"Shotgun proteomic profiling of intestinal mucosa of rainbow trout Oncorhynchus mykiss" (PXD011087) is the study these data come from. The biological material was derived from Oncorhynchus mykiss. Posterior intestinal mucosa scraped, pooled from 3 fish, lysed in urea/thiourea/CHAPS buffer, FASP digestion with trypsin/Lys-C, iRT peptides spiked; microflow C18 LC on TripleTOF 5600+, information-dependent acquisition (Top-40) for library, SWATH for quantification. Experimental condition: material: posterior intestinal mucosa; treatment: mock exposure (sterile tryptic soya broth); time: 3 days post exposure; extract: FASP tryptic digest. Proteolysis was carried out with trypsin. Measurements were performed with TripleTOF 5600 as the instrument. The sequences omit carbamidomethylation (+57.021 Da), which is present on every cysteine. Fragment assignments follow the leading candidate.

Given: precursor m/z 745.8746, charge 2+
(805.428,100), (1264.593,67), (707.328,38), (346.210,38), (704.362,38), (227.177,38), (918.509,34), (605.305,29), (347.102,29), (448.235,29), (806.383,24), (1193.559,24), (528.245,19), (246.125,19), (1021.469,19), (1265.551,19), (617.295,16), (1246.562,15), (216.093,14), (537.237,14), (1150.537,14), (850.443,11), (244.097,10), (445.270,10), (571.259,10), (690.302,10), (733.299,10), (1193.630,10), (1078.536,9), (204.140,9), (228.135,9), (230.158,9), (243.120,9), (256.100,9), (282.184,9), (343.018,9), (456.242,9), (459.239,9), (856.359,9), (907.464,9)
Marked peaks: 1264.59 (y10), 707.33 (y5), 227.18 (b2), 448.24 (y3), 806.38 (y6), 1021.47 (y8), 1246.56 (y10-H2O), 1150.54 (y9), 690.30 (y5-NH3), 907.46 (y7)
Peptide matches: {"ILNENTVQMSWR": "99%"}
Calculated monoisotopic mass: 1489.7347 Da
Precursor error: -0.1 ppm
Explained intensity: 32%
Bond coverage: 7 of 11
Measured neutral mass: 1489.735 Da
Order not shown by the fragments: Q8-M9, S10-R12